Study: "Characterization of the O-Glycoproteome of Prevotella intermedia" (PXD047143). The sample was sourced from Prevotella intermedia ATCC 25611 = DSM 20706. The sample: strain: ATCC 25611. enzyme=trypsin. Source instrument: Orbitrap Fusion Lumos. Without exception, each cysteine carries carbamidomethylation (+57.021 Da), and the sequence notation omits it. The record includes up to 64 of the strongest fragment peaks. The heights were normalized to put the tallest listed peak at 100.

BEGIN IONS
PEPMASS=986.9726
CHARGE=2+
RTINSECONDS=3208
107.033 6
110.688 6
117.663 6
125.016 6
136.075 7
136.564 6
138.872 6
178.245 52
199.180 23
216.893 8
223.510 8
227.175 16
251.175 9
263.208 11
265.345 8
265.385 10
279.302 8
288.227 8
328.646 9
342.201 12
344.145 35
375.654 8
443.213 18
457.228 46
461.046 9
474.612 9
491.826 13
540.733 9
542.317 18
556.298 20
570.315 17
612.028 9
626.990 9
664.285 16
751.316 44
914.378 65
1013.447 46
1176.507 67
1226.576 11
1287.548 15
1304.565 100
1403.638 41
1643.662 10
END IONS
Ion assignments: 664.285: y6+ | 751.316: y7+ +S | 914.378: y8+ +Y | 1013.447: y9+ +V | 1176.507: y10+ +Y | 1304.565: y11+ +Q | 1403.638: y12+ +V | 227.175: b2+ +LL | 342.201: b3+ +D | 457.228: b4+ +D | 570.315: b5+ +L | 1287.548: y11-NH3+ | 199.180: a2+ | 542.317: a5+ | 344.145: internal LDD | 443.213: internal DDLV | 136.075: imm. Y
Shortlist: {"LLDDLVQYVYSSGANCR": 0.99}
Chemical formula: C85H133N23O29S; Precursor mass error: -2.7 ppm; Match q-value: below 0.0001; Residues the ladder does not order: S12-R17